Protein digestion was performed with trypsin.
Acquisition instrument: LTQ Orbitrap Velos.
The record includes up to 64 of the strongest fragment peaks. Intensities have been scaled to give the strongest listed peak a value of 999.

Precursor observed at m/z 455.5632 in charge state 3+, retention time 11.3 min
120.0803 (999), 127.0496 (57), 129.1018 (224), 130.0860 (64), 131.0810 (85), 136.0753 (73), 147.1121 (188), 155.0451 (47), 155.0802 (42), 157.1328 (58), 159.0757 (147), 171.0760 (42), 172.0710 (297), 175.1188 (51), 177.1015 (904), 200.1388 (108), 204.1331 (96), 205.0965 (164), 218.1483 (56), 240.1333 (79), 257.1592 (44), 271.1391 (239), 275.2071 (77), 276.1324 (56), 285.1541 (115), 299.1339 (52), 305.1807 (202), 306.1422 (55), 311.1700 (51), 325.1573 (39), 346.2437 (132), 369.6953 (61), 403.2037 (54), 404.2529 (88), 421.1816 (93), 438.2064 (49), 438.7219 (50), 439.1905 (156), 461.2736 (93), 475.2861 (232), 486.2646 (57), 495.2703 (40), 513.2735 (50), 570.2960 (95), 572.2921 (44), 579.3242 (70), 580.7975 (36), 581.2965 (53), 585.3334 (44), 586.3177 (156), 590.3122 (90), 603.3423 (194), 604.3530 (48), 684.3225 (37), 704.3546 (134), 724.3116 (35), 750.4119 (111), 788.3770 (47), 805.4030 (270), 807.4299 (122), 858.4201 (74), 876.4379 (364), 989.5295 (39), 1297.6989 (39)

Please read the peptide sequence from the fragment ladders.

The neutral mass is 1363.668 Da for the 3+ precursor at m/z 455.5632.

y-ion ladder, read starting at the C-terminus, from H2O plus a proton (19.018):
y1 147.1121: +128.0943 = K
y2 275.2071: +128.0950 = K
y3 346.2437: +71.0366 = A
y4 461.2736: +115.0299 = D
y5 590.3122: +129.0386 = E
y6 704.3546: +114.0424 = N
y7 805.4030: +101.0484 = T
y8 876.4379: +71.0349 = A
y9 989.5295: +113.0916 = L/I
Delta (MH+ - last y): 375.15 = residues not identified by this step

Reading, N- to C-terminus: <375.15>LATNEDAKK (unresolved stretches are given as masses). L = Leu or Ile.

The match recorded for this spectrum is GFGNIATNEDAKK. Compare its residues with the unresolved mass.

375.15 Da is GFGN, whose residues add up to 375.154.
Peptide mass: 1363.673 Da (calculated).

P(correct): 0.99
Marked peaks: 120.0803 imm F, 129.1018 y1-18, 130.0860 y1-17, 147.1121 y1, 172.0710 int(GN), 177.1015 a2, 200.1388 int(AK), 205.0965 b2, 275.2071 y2, 285.1541 int(GNI), 346.2437 y3, 403.2037 y7^2, 438.7219 y8^2, 461.2736 y4, 486.2646 y9-18^2, 495.2703 y9^2, 580.7975 y11^2, 590.3122 y5, 704.3546 y6, 788.3770 y7-17, 805.4030 y7, 876.4379 y8, 989.5295 y9